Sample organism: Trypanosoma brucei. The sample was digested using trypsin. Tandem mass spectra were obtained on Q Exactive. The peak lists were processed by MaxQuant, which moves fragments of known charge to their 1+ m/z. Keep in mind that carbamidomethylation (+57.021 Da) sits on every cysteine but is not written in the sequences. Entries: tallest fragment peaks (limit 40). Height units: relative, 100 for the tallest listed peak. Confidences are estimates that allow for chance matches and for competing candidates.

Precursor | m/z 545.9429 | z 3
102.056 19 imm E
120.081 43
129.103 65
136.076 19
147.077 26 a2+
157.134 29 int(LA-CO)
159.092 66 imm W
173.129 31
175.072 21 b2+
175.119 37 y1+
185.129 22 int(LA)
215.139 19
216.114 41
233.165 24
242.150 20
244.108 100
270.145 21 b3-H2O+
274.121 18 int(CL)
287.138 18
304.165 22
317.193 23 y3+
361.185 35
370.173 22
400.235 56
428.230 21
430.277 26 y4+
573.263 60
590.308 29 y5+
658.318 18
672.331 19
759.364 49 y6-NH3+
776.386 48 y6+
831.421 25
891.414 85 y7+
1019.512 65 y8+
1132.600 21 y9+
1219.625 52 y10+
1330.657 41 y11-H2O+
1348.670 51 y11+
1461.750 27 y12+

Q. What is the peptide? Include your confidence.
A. SSLESLKDWCLAAR
Chance of being right: 0.99

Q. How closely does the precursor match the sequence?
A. Using the theoretical m/z of 545.9435, one obtains an error of -1.1 ppm.